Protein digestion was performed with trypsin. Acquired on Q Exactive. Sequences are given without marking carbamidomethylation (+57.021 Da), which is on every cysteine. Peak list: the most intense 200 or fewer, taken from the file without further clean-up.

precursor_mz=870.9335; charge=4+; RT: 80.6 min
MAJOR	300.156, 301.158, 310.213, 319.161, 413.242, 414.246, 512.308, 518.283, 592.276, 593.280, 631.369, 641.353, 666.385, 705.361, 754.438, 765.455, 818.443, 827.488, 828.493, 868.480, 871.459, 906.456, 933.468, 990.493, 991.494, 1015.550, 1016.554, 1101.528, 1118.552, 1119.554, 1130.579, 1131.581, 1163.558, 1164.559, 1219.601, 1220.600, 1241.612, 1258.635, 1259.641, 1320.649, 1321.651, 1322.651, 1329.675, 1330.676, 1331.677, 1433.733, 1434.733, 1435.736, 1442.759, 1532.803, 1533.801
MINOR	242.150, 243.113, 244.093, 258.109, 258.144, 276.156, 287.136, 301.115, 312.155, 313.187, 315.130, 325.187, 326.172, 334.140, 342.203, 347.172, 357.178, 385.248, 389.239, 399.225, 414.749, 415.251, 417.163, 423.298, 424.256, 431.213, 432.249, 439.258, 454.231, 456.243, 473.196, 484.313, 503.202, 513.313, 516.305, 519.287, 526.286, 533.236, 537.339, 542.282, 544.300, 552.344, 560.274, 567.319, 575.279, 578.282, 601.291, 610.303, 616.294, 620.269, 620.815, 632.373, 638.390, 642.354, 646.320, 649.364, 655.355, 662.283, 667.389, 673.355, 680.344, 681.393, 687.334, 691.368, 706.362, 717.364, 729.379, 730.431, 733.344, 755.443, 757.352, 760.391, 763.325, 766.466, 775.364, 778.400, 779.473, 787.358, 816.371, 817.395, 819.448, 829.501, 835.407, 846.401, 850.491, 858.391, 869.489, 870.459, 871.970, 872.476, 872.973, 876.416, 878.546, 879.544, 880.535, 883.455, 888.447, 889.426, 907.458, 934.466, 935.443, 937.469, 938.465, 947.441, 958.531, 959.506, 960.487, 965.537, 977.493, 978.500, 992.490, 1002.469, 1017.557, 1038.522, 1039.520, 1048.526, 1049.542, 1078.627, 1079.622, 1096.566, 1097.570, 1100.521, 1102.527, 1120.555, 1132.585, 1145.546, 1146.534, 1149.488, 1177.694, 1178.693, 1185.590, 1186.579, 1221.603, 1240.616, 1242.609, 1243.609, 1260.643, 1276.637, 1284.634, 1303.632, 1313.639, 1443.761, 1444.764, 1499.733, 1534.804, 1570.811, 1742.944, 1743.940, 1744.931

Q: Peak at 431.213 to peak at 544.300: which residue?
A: Taking the difference yields 113.087, in agreement with leucine or isoleucine (L/I), residue mass 113.084.

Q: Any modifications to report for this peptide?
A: No.

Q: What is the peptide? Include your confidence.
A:
- ITESLFSGAAADLTEADFAQLAQDGMPVIELEK 99%

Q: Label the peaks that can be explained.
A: 258.11 -> int(AAD) | 258.14 -> y2-18 | 276.16 -> y2 | 287.14 -> int(SGAA) | 301.12 -> int(QDG) | 310.21 -> int(PVI) | 313.19 -> int(AQL) | 315.13 -> int(AQD) | 326.17 -> b3-18 | 334.14 -> int(ADF) | 342.20 -> int(VIE) | 347.17 -> int(FAQ) | 389.24 -> y3 | 417.16 -> int(TEAD) | 431.21 -> b4 | 439.26 -> int(PVIE) | 516.31 -> a5 | 518.28 -> y4 | 519.29 -> y4 13C | 526.29 -> b5-18 | 544.30 -> b5 | 552.34 -> int(PVIEL) | 620.82 -> y11-18^2 | 631.37 -> y5 | 632.37 -> y5 13C | 673.36 -> b6-18 | 691.37 -> b6 | 730.43 -> y6 | 760.39 -> b7-18 | 778.40 -> b7 | 817.40 -> y31^4 | 827.49 -> y7 | 828.49 -> y7 13C | 829.50 -> y7 13C2 | 888.45 -> b9-18 | 906.46 -> b9 | 907.46 -> b9 13C | 958.53 -> y8 | 977.49 -> b10 | 978.50 -> b10 13C | 1015.55 -> y9 | 1016.55 -> y9 13C | 1017.56 -> y9 13C2 | 1048.53 -> b11 | 1049.54 -> b11 13C | 1130.58 -> y10 | 1131.58 -> y10 13C | 1132.59 -> y10 13C2 | 1145.55 -> b12-18 | 1146.53 -> b12-18 13C | 1163.56 -> b12 | 1164.56 -> b12 13C | 1240.62 -> y11-18 | 1241.61 -> y11-17 | 1242.61 -> y11-17 13C | 1243.61 -> y11-17 13C2 | 1258.64 -> y11 | 1259.64 -> y11 13C | 1260.64 -> y11 13C2 | 1276.64 -> b13 | 1329.68 -> y12 | 1330.68 -> y12 13C | 1331.68 -> y12 13C2 | 1442.76 -> y13 | 1443.76 -> y13 13C | 1444.76 -> y13 13C2 | 1570.81 -> y14
Further peaks fit a co-eluting peptide: DLALVEINPLVITTQGDLICLDGK, 3+, precursor 870.81. Ions: 300.16 -> b3 | 319.16 -> y3 | 413.24 -> b4 | 432.25 -> y4 | 512.31 -> b5 | 592.28 -> y5 | 641.35 -> b6 | 705.36 -> y6 | 754.44 -> b7 | 818.44 -> y7 | 868.48 -> b8 | 933.47 -> y8 | 965.54 -> b9 | 990.49 -> y9 | 1078.63 -> b10 | 1118.55 -> y10 | 1177.69 -> b11 | 1219.60 -> y11 | 1320.65 -> y12 | 1433.73 -> y13 | 1532.80 -> y14 | 1742.94 -> y16